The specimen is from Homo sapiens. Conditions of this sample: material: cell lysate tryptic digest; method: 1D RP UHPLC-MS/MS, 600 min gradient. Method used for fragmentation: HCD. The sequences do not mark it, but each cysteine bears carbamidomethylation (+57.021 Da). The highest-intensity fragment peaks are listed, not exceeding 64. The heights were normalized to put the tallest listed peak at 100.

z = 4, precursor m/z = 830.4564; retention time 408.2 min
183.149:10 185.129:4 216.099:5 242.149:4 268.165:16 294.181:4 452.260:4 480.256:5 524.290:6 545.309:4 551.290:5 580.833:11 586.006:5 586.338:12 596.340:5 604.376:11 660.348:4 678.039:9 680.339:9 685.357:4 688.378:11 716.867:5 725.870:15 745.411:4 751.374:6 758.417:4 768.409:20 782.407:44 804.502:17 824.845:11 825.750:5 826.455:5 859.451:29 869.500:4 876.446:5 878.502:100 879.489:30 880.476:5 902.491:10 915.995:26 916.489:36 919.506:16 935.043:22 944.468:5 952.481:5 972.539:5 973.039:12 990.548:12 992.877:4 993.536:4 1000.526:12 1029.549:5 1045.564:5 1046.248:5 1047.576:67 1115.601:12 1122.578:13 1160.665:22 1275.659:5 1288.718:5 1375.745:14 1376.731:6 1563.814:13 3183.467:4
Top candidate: AITGHAEAKPITEMLPGILSQLGADSLTSLRK, almost certain
PTMs: none | Molecular formula: C145H248N40O46S | Calculated monoisotopic mass: 3317.8017 Da | Precursor error: -1.6 ppm | Protein match: Transcription factor BTF3 homolog 4 (BTF3L4, Q96K17) | Position in protein: 84-115 | Organism: Homo sapiens | Precursor neutral mass: 3317.796 Da | Stretches of unproven order: A1-I2, T3-G4, K9-I11, T12-E13, P16-G17, S26-L27, T28-K32
Matched peaks: 185.13 (b2), 216.10 (int. SQ), 242.15 (int. QL), 268.17 (b3-18), 294.18 (y5-17(2+)), 452.26 (a5), 480.26 (b5), 524.29 (y10(2+)), 545.31 (b11(2+)), 551.29 (b6), 580.83 (y11(2+)), 586.01 (y17(3+)), 596.34 (int. PGILSQ), 604.38 (y5), 660.35 (b13(2+)), 680.34 (b7), 685.36 (int. PITEML), 688.38 (y13(2+)), 716.87 (b14-18(2+)), 725.87 (b14(2+)), 751.37 (b8), 782.41 (b15(2+)), 804.50 (y7), 859.45 (b17(2+)), 869.50 (y17-18(2+)), 878.50 (y17(2+)), 902.49 (y8-17), 916.00 (b18(2+)), 916.49 (b18(2+) isotope), 919.51 (y8), 935.04 (y18(2+)), 972.54 (b19(2+)), 973.04 (b19(2+) isotope), 990.55 (y9), 992.88 (y28(3+)), 1029.55 (y10-18), 1045.56 (y30(3+)), 1047.58 (y10), 1115.60 (y21(2+)), 1160.67 (y11), 1288.72 (y12), 1375.75 (y13), 1563.81 (b15)